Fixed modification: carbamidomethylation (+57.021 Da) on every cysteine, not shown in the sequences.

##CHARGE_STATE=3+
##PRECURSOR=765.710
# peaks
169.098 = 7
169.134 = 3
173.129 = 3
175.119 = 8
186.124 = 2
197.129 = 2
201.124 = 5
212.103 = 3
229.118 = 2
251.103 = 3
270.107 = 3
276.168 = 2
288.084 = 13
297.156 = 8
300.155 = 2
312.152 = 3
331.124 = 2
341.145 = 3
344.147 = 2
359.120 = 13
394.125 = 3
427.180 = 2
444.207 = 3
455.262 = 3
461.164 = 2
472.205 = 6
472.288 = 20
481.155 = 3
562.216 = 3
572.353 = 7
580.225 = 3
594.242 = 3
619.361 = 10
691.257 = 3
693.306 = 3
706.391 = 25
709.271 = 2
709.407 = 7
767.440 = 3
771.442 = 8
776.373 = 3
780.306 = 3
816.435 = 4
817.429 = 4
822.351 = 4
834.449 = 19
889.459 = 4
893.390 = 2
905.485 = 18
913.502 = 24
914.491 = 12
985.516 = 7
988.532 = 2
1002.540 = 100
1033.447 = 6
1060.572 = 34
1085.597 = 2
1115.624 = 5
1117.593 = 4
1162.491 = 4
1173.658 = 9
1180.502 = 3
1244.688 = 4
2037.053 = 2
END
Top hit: ISYDDVEAGTELPAQSFPVTR (confidence 0.99)
PTMs: none
Elemental formula: C101H155N25O36
Calculated mass: 2294.1067 Da
Bond coverage: 14 of 20
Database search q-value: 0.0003
Source protein: Bifunctional enoyl-CoA hydratase/phosphate acetyltransferase (SRIMR7_22195, A0ABY3Z3H2)
Organism: Streptomyces rimosus
Observed mass: 2294.108 Da
Stretches of unproven order: I1-S2, Y3-D5, G9-E11, P18-V19
Peak labels:
y1	175.119
y2	276.168
y4	472.288
y5	619.361
y6	706.391
y7	834.449
y8	905.485
y9	1002.540
y10	1115.624
b2	201.124
b5	594.242
b6	693.306
b7	822.351
b8	893.390
b11	1180.502
y4-NH3	455.262
y7-H2O	816.435
y7-NH3	817.429
y9-NH3	985.516
b10-H2O	1033.447
b11-H2O	1162.491
a2	173.129
int. PA	169.098
int. PV-CO	169.134
int. PV	197.129
int. VE	229.118
int. SY	251.103
int. PAQ	297.156
int. VEA	300.155
int. DVE	344.147
int. YDD	394.125
int. SYDD	481.155

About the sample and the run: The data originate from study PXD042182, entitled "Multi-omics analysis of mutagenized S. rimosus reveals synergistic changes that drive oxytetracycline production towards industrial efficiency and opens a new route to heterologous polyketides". Material from Streptomyces rimosus subsp. rimosus was analysed. Recorded for this sample: material: cells. Cleaved with trypsin. Instrument of acquisition: Q Exactive HF. These are deconvoluted peaks, so an ion of higher charge, the precursor included, can appear at its 1+ m/z.